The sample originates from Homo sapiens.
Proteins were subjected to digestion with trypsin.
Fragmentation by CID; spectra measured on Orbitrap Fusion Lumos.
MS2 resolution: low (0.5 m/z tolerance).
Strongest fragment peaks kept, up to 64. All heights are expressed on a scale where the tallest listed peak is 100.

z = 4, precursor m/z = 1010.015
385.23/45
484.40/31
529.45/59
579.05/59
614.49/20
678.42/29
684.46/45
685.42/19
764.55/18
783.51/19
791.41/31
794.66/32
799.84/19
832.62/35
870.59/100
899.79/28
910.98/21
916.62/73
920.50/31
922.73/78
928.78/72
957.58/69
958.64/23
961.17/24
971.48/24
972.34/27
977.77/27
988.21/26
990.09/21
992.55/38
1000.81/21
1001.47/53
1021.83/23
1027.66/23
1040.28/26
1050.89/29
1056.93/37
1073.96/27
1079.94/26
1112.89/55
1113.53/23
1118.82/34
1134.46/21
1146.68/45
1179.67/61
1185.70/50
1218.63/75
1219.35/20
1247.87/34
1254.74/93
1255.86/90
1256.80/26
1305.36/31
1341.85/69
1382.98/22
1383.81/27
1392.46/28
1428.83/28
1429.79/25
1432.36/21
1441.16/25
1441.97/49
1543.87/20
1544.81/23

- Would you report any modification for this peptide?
  Yes, modified as follows: a TMTpro tag on the N-terminus.

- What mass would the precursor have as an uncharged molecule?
  It is 4036.031 Da, since (m/z − 1.00728) × 4 gives that value.

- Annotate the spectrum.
  870.59 y8 | 1254.74 y12 | 1218.63 b33+++ | 928.78 b24+++ | 957.58 y9 | 1341.85 y13 or y26++ | 529.45 b7++ | 579.05 b8++ | 684.46 y6 | 385.23 y3 | 1118.82 b30+++ | 1247.87 b21++ | 794.66 b20+++ | 484.40 y4 | 1305.36 b22++ | 791.41 b5 | 920.50 b6 | 678.42 b10++ | 1392.46 b24++ | 1428.83 y14 | 899.79 b23+++ | 1441.16 y28++ or b25++ | 1429.79 y14 isotope | 961.17 y28+++ or b25+++ | 1544.81 y15 isotope | 1113.53 y21++ | 1027.66 b27+++ | 958.64 y9 isotope | 990.09 b26+++ | 1432.36 y28-H2O++ or b25-NH3++ | 1134.46 b19++ | 614.49 b9++ | 1543.87 y15 | 799.84 b13++ | 685.42 y6 isotope | 783.51 y7 | 764.55 b12++

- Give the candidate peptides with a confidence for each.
  (tmtpro)-NTAAEEHVAQGDATLEHSTNLDSSPSLSSVTVVPLR
Confidence in the match: 99%
Next best: none

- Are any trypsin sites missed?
  There are none.

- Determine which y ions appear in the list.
  y3, y4, y6, y7, y8, y9, y12, y14, y15 and y21.